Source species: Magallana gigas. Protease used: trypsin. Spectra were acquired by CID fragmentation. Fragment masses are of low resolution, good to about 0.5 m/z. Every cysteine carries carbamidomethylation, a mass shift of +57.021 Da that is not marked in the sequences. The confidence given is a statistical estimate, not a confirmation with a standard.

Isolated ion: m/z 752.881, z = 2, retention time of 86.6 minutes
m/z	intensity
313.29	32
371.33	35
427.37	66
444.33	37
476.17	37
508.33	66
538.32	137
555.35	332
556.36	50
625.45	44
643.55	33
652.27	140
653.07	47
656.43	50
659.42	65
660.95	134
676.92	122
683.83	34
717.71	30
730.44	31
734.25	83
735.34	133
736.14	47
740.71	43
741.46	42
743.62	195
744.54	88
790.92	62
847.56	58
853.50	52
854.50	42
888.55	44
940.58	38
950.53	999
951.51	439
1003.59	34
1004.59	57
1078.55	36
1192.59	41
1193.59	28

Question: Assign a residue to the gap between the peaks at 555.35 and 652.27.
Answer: Spacing 96.92 -> proline (P), residue mass 97.05.

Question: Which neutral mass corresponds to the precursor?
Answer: The value is 1503.747 Da, the product of (m/z − 1.00728) and 2.

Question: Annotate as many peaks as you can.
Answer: y8 (950.53); y8+i (951.51); b5 (555.35); prec-18(2+) (743.62); b6 (652.27); b5-17 (538.32); y11(2+) (660.95); y4 (508.33); y7 (853.50); b5+i (556.36); y10 (1192.59); y9 (1078.55); b3 (313.29); y10+i (1193.59)

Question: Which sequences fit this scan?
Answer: ALQNQPPTFDAFR [99%]

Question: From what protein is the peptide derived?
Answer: ELMO domain-containing protein (A0A8W8JMF7), residues 490 to 502; it is shared, with other genes numbering 5.

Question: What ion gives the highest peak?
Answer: m/z 950.53 is labelled y8, which refers to the last 8 residues (PPTFDAFR), charge 1+.

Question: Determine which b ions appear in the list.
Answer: b3, b5 and b6.